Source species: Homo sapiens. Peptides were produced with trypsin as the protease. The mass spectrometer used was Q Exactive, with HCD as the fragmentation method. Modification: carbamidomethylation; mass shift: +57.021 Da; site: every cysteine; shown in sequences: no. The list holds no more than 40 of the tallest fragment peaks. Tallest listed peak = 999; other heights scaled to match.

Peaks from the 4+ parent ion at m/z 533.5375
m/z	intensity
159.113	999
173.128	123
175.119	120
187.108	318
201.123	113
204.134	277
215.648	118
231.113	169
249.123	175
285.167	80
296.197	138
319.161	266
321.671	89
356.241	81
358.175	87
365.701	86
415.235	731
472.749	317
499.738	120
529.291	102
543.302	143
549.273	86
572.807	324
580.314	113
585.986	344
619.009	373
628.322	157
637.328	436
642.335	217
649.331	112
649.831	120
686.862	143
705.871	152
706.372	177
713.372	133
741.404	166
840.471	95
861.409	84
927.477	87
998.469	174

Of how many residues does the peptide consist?
18 residues.

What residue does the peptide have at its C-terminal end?
Arginine, i.e. R.

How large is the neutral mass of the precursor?
Evaluating 4 × (m/z − 1.00728) gives 2130.121 Da.

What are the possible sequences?
EFVQRVVESLDVGQDRVR
Match confidence: 99%
Runners-up: n/a

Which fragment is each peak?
{"y(1)+": 175.119, "y(3)++": 215.648, "y(6)++": 365.701, "y(7)++": 415.235, "y(8)++": 472.749, "y(9)++": 529.291, "y(10)++": 572.807, "y(11)++": 637.328, "y(12)++": 686.862, "y(14)+++": 543.302, "y(15)+++": 585.986, "y(16)+++": 619.009, "y(6)-NH3+": 713.372, "y(11)-H2O++": 628.322, "b(3)-H2O+": 358.175, "b(5)-H2O+": 642.335, "b(5)-H2O++": 321.671, "b(6)-H2O+": 741.404, "b(7)-H2O+": 840.471, "a(2)+": 249.123, "internal SL-CO": 173.128, "internal SL": 201.123, "internal QR": 285.167}

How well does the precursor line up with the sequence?
The deviation from the calculated m/z of 533.5368 is +1.3 ppm.